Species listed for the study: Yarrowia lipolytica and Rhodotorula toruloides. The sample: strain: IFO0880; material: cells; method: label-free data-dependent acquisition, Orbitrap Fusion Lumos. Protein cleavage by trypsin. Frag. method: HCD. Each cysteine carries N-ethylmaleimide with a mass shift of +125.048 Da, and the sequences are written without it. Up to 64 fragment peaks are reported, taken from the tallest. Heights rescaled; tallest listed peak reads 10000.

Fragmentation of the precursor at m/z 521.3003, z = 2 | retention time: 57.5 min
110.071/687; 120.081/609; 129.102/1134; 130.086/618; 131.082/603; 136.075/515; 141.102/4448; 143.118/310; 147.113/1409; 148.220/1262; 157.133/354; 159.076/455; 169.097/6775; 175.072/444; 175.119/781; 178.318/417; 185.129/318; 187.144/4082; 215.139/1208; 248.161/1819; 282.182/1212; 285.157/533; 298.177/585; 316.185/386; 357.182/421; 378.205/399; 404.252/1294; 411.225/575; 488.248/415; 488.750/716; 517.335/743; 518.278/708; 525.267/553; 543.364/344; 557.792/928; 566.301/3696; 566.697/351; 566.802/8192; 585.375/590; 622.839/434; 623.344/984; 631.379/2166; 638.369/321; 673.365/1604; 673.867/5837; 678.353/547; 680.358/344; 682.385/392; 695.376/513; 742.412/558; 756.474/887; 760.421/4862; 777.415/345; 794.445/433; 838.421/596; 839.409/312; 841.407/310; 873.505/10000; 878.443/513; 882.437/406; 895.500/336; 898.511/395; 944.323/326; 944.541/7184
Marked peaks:
147.113,y1
248.161,y2
404.252,y4
517.335,y5
631.379,y6
760.421,y7
873.505,y8
944.541,y9
169.097,b2
282.182,b3
411.225,b4
525.267,b5
695.376,b7
794.445,b8
895.500,b9
129.102,y1-18
130.086,y1-17
742.412,y7-18
678.353,b7-17
777.415,b8-17
141.102,a2
157.133,int. AI-28
185.129,int. AI
285.157,int. NLG
Shortlist:
* PAIENLGVTK (prob. 0.99)
Chemical formula: C46H80N12O15
Theoretical neutral mass: 1040.5866 Da
Precursor error: -0.5 ppm
Explained intensity: 53%
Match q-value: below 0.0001
Observed mass: 1040.586 Da
Peptide ends: one end was not made by the enzyme